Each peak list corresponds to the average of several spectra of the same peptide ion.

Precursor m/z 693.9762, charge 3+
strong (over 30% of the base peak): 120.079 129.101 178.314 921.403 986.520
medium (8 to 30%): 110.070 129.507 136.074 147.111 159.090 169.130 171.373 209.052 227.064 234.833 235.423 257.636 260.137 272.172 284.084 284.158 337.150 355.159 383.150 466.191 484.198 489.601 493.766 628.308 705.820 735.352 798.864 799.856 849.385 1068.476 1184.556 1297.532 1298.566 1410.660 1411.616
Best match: E[Glu->pyro-Glu]N[Deamidated]GVTWLDNFGETDDEKK
Match probability: 99%
Molecular formula: C90H130N22O35; Matched intensity: 52%; Bonds covered: 11 of 17; Organism: Escherichia coli; Residues the ladder does not order: E1-N2, D8-N9, G11-E12, T13-D14, D15-K17
What each peak is:
921.403: y8
120.079: Imm-F
129.101: y1-H2O
260.137: y4 2+
284.084: b3
355.159: a4
705.820: y12 2+
849.385: y14 2+
227.064: b2
1068.476: y9
484.198: b5
1297.532: y11
735.352: y6
1410.660: y12
466.191: b5-H2O
383.150: b4
798.864: y13 2+
209.052: b2-H2O
159.090: Imm-W
147.111: y1

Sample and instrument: The sample is from Escherichia coli. Which fragmentation method? HCD.